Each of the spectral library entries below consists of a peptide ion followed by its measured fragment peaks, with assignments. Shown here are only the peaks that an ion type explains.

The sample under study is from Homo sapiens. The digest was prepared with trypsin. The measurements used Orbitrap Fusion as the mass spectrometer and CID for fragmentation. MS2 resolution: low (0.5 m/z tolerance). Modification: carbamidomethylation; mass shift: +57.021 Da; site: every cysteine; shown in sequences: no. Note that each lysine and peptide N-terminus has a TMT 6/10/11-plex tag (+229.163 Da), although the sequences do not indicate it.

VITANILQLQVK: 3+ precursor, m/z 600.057
358.72	3	y4^2
376.26	45	y1
377.18	6	y1 iso1
421.46	13	b6^2
422.79	3	y5^2
475.27	26	y2
476.27	2	y2 iso1
477.93	37	b7^2
541.90	13	b8^2
589.58	5	b9-18^2
662.62	21	b10^2
712.11	100	b11^2
716.25	3	y4
728.61	5	b5
841.42	13	b6
842.52	4	b6 iso1
844.58	2	y5
954.85	7	b7
1082.50	2	b8
Confidence: 0.99

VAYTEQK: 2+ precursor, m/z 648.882
301.27	22	a1
329.31	43	b1
372.24	4	a2
376.26	17	y1
400.30	34	b2
486.35	4	y2-18
487.29	9	y2-17
504.40	41	y2
535.28	7	a3
563.37	33	b3
615.46	4	y3-18
633.42	18	y3
640.08	26	precursor-18^2
664.46	11	b4
734.51	42	y4
765.60	4	a5
775.54	4	b5-18
793.59	34	b5
897.63	49	y5
921.47	14	b6
922.38	3	b6 iso1
968.69	100	y6
Confidence: 0.99